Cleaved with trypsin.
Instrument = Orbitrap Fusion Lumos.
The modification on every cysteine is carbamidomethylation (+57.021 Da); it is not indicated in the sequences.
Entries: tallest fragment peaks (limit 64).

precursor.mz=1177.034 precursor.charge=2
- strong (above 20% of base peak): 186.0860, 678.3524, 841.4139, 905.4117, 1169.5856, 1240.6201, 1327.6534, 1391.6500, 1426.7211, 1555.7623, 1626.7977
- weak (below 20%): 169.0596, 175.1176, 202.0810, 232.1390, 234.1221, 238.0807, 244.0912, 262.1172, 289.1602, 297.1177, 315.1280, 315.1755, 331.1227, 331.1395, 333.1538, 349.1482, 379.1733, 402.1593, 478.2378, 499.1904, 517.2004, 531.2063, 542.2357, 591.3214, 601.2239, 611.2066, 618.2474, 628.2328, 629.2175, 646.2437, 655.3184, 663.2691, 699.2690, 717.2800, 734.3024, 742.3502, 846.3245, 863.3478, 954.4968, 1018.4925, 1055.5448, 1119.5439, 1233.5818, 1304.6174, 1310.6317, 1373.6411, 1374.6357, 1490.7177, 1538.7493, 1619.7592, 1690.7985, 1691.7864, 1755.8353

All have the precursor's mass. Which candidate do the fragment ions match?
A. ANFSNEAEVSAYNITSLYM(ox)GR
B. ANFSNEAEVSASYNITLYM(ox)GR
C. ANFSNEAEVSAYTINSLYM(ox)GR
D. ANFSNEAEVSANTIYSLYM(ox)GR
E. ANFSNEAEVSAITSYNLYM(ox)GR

It's D: ANFSNEAEVSANTIYSLYM(ox)GR. The number of matched b and y ions is 17 for A, 16 for B, 17 for C, 20 for D and 16 for E.

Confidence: confident, 99%
Ion assignments: 1327.6534 -> y12-CH4SO | 1426.7211 -> y13-CH4SO | 841.4139 -> y7-CH4SO | 1391.6500 -> y12 | 1555.7623 -> y14-CH4SO | 1240.6201 -> y11-CH4SO | 1169.5856 -> y10-CH4SO | 678.3524 -> y6-CH4SO | 1626.7977 -> y15-CH4SO | 905.4117 -> y7 | 186.0860 -> b2 | 1055.5448 -> y9-CH4SO | 742.3502 -> y6 | 542.2357 -> y4 | 1490.7177 -> y13 | 954.4968 -> y8-CH4SO | 478.2378 -> y4-CH4SO | 232.1390 -> y2 | 663.2691 -> b6 | 646.2437 -> b6-NH3 | 1233.5818 -> y10 | 315.1280 -> int. NEA | 333.1538 -> b3 | 1304.6174 -> y11 | 846.3245 -> b8-NH3 | 1018.4925 -> y8 | 591.3214 -> y5-CH4SO | 379.1733 -> y3 | 331.1227 -> int. SNE | 655.3184 -> y5 | 1619.7592 -> y14 | 1119.5439 -> y9 | 717.2800 -> b7-NH3 | 1690.7985 -> y15 | 297.1177 -> int. NEA-H2O | 349.1482 -> int. NFS | 315.1755 -> y3-CH4SO | 1755.8353 -> y16-CH4SO | 169.0596 -> b2-NH3 | 175.1176 -> y1 | 734.3024 -> b7 | 331.1395 -> int. NFS-H2O | 863.3478 -> b8 | 402.1593 -> int. SNEA | 517.2004 -> b5-NH3 | 1374.6357 -> y12-NH3 | 1373.6411 -> y12-H2O